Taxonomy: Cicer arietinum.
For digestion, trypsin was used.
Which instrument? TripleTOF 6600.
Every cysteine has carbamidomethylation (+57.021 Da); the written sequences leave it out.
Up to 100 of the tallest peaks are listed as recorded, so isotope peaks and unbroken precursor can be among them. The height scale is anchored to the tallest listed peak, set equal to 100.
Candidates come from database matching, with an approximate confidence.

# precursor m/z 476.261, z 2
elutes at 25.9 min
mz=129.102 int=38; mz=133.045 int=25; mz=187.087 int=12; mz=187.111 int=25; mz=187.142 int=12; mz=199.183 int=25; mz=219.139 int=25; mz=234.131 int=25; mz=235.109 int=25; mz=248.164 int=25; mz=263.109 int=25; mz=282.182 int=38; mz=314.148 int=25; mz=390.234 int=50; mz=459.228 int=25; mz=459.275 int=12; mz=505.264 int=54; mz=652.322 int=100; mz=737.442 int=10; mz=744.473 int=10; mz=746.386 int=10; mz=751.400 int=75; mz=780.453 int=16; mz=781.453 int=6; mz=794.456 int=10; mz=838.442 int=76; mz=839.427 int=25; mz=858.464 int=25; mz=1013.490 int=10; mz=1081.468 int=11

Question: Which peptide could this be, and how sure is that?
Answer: {"LSVFDAATK": "99%"}

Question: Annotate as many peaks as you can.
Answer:
652.322	y6
838.442	y8
751.400	y7
505.264	y5
390.234	y4
129.102	y1-H2O
282.182	b3-H2O
187.111	y4-NH3(2+)
248.164	y2

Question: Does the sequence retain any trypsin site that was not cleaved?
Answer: None.

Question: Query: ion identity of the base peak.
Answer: It is y6 at m/z 652.322: the last 6 residues (FDAATK), charge 1+.

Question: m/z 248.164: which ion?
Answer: Ion: y2. m/z: 248.164. Corresponds to the last 2 residues (TK), charge 1+.

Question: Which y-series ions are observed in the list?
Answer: y2, y4, y5, y6, y7 and y8.